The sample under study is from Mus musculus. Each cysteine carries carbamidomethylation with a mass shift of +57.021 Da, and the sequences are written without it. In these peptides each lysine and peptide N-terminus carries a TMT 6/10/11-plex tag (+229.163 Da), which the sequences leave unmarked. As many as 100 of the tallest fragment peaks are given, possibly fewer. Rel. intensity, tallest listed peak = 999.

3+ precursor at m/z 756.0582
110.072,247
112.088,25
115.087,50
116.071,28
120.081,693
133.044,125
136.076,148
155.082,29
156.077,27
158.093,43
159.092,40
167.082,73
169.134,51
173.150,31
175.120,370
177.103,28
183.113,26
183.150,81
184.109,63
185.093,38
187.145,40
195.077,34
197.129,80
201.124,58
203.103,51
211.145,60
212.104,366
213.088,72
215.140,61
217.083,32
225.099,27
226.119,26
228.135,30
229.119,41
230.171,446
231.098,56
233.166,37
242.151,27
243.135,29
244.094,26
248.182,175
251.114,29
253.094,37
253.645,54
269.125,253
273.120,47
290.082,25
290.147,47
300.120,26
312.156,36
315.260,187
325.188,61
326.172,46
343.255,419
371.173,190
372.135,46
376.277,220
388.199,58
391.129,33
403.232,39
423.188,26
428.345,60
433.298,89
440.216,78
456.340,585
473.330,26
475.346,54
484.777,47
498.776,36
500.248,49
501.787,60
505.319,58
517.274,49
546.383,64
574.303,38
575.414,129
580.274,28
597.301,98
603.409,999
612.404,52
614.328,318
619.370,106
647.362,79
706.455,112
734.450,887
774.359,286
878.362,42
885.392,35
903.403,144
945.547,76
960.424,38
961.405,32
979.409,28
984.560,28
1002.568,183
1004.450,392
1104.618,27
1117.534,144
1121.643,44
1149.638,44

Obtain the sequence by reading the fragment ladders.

For precursor m/z 756.0582 and charge 3+: neutral mass 2265.153 Da.

The y-ion series, read from the C-terminus, with a start of 19.018 (water plus a proton):
y1 175.120: +156.102 = R
y2 290.147: +115.027 = a mass that would fit D
y3 403.232: +113.085 = L/I
y4 517.274: +114.042 = N
y5 614.328: +97.054 = P
y6 774.359: +160.031 = C(+57.02)
y7 903.403: +129.044 = a mass that would fit E
y8 1004.450: +101.047 = T
y9 1117.534: +113.084 = L/I
What remains between the final y ion and the whole peptide (MH+)? 1148.63 = a gap, left open

b series | from N-terminus | start H+ (1.007):
b1 343.255: +342.248 = L/I with the terminal +229.16
b2 456.340: +113.085 = L/I
b3 603.409: +147.069 = F
b4 734.450: +131.041 = M
b6 945.547: +211.097 = maybe N + P; order not shown
b7 1002.568: +57.021 = G
b8 1149.638: +147.070 = F

So far the sequence reads LLFM<211.097>GFLT<129.044>CPNL<115.027>R, with masses in place of the unread parts. L = Leu or Ile.

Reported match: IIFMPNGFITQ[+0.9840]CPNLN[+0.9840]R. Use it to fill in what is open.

The gap of 211.097 is PN, calculated 211.096.
The gap of 129.044 is Q[+0.9840], calculated 129.043.
The gap of 115.027 is N[+0.9840], calculated 115.027.
The whole peptide comes to 2265.149 Da, against 2265.153 measured.

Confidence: very strong, 99%
Interpreted peaks: 603.409 is b3+; 734.450 is b4+; 120.081 is imm. F; 456.340 is b2+; 230.171 is intact tag; 343.255 is b1+; 1004.450 is y8+; 175.120 is y1+; 212.104 is int PN; 614.328 is y5+; 774.359 is y6+; 269.125 is int PNG; 315.260 is a1+; 1002.568 is b7+; 1117.534 is y9+; 903.403 is y7+; 575.414 is a3+; 133.044 is imm. C(cam); 706.455 is a4+; 597.301 is y5-NH3+; 197.129 is int IT-H2O; 440.216 is int PNLN[+0.9840]; 945.547 is b6+; 213.088 is int TQ[+0.9840]-H2O; 184.109 is int PN-CO; 215.140 is int IT; 325.188 is int PNL; 428.345 is a2+; 201.124 is int LN[+0.9840]-CO; 231.098 is int TQ[+0.9840]; 203.103 is int TQ[+0.9840]-CO; 500.248 is y4-NH3+; 517.274 is y4+; 290.147 is y2+; 273.120 is y2-NH3+; 372.135 is int CPN; 1149.638 is b8+; 1121.643 is a8+; 158.093 is y1-NH3+; 229.119 is int LN[+0.9840]; 187.145 is int IT-CO; 403.232 is y3+; 391.129 is int TQ[+0.9840]C; 228.135 is int NL; 984.560 is b7-H2O+; 290.082 is int Q[+0.9840]C; 112.088 is imm. R-NH3